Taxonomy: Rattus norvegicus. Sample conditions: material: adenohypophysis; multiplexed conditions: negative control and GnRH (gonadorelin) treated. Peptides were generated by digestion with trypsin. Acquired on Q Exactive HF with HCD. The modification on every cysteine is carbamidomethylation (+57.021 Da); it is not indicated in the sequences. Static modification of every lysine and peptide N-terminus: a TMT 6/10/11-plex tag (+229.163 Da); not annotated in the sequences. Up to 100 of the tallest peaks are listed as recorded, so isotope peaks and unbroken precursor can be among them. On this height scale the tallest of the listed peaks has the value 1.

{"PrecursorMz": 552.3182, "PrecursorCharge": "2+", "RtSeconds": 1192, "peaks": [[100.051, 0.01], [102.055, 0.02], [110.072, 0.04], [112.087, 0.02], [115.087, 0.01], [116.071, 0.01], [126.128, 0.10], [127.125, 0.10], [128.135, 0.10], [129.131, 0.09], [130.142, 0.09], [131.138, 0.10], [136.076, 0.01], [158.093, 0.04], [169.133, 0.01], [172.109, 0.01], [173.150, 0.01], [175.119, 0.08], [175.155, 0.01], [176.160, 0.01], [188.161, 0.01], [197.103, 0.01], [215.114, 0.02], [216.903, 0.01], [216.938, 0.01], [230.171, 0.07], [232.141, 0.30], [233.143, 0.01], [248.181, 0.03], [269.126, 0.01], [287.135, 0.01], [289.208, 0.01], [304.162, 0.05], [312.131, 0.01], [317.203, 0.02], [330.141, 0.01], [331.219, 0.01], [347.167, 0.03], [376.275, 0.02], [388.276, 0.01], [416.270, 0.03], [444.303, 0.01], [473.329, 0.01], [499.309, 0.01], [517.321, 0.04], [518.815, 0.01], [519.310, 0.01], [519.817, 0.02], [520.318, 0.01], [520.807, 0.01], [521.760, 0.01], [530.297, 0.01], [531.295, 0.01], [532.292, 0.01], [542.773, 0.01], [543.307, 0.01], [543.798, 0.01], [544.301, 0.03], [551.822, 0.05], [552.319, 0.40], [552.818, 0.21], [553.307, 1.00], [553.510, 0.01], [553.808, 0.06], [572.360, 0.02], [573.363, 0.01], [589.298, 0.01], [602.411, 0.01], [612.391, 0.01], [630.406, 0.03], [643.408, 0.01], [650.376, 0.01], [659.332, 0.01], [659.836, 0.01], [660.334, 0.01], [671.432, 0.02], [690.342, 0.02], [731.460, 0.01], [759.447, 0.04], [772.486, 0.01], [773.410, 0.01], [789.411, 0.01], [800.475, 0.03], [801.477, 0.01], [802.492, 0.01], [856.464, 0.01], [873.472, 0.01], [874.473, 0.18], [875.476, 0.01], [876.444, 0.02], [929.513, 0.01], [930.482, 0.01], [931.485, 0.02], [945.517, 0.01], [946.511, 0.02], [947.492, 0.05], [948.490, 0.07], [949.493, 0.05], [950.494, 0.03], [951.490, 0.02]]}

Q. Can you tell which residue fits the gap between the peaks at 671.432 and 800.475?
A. For a gap of 129.043, the match is glutamate (E), with residue mass 129.043.

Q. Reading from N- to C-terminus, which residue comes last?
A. R, arginine.

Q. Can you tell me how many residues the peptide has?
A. Residue count: 7.

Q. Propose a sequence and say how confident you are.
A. TLQVEER
Match confidence: 0.95

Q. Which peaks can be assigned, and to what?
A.
102.055	Imm-E
112.087	Imm-R-NH3
126.128	tag reporter
127.125	tag reporter
128.135	tag reporter
129.131	tag reporter
130.142	tag reporter
131.138	tag reporter
158.093	y1-NH3
175.119	y1
230.171	intact tag
287.135	y2-NH3
304.162	y2
331.219	b1
444.303	b2
543.307	precursor-H2O^2
543.798	precursor-NH3^2
552.319	precursor^2
552.818	precursor^2 M+1
572.360	b3
573.363	b3 M+1
671.432	b4
773.410	y6
800.475	b5
801.477	b5 M+1
929.513	b6